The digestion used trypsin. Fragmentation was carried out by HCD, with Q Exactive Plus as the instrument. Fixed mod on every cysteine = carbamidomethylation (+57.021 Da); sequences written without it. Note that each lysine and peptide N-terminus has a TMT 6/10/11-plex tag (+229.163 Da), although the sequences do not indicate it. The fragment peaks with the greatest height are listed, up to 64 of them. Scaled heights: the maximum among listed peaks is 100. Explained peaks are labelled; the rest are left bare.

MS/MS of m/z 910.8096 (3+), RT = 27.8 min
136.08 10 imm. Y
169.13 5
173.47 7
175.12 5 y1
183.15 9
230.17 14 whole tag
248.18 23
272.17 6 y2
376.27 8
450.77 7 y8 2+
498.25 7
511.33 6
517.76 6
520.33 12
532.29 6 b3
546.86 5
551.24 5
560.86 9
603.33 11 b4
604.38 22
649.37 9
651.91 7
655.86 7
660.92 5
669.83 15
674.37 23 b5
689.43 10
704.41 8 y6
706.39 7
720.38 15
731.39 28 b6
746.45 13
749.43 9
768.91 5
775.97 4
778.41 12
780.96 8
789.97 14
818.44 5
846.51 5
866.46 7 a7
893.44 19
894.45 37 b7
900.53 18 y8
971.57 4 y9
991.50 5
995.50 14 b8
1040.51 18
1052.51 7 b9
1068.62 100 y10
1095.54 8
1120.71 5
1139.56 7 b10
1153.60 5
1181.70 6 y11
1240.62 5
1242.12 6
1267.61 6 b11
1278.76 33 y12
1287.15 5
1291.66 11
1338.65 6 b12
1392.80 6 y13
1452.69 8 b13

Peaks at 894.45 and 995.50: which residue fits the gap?
Observed 101.05, residue mass 101.05, matched to threonine (T).

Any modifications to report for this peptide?
None to report.

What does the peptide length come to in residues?
Number of residues: 25.

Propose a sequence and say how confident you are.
{"SSQAAGYTGSQANPLPAPVFATIPR": "90%"}